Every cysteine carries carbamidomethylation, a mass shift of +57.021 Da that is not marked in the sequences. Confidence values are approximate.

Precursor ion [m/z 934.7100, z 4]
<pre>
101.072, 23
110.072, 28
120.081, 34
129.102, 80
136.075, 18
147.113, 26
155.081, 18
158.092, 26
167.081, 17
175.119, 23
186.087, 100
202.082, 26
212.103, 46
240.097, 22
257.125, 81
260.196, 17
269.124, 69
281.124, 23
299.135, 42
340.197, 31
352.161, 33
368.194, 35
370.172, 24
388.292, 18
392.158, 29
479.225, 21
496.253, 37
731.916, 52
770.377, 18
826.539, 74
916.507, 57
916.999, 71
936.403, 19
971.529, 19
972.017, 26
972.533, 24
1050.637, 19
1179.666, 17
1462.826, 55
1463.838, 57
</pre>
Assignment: NAAFGQSGGAGSDSNSPGNVQPNSAPSVESHPVLEKLK isolated at M+1
Estimated confidence: 0.85
Modifications: none
Calculated mass: 3733.7932 Da
Intensity explained: 79%
From protein: YTH domain-containing family protein 1 (YTHDF1, Q9BYJ9)
Residues: 335-372
Protein's organism: Homo sapiens
Explained peaks: {"147.113": "y1", "260.196": "y2", "388.292": "y3", "826.539": "y7", "1050.637": "y9", "1179.666": "y10", "1462.826": "y13", "731.916": "y13++", "916.507": "y17++", "186.087": "b2", "257.125": "b3", "129.102": "y1-H2O", "971.529": "y18-H2O++", "972.017": "y18-NH3++", "240.097": "b3-NH3", "158.092": "a2", "155.081": "int PG", "202.082": "int SN", "212.103": "int PN", "269.124": "int PGN", "281.124": "int NSP-H2O", "299.135": "int NSP", "368.194": "int PGNV", "370.172": "int PNSA", "496.253": "int PGNVQ", "101.072": "imm. Q", "110.072": "imm. H", "120.081": "imm. F", "1463.838": "y13 isotope"}

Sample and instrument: The sample derives from Homo sapiens. The peptides come from proteins digested with trypsin. Ion dissociation was performed by HCD.